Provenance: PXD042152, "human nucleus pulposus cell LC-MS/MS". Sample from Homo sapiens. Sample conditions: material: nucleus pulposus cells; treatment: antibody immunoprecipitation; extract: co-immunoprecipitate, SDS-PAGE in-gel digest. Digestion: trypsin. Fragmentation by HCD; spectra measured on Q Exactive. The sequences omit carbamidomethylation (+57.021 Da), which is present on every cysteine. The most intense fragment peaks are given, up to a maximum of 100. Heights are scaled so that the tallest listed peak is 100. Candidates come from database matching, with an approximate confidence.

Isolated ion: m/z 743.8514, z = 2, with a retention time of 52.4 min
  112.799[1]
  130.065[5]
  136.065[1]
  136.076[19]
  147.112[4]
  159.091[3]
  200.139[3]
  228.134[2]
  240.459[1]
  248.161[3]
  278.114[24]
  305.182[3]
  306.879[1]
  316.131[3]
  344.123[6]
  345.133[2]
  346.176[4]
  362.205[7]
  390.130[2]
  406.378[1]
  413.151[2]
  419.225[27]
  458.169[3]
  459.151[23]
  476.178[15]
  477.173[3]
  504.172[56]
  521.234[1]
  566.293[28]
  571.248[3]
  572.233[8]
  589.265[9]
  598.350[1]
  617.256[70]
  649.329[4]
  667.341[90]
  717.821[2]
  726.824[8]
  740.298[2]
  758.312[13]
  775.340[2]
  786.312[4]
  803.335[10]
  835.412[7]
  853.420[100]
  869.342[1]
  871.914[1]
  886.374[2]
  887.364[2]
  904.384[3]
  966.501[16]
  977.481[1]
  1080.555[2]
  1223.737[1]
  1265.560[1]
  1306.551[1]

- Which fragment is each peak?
  147.112: y1
248.161: y2
305.182: y3
362.205: y4
419.225: y5
566.293: y6
667.341: y7
853.420: y8
649.329: y7-18
835.412: y8-18
617.256: b6-17
803.335: b7-17
904.384: b8-17
136.076: imm. Y
159.091: imm. W

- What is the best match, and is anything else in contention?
  1. QYASSPWTFGGGTK, very strong

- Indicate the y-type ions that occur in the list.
  y1, y2, y3, y4, y5, y6, y7 and y8.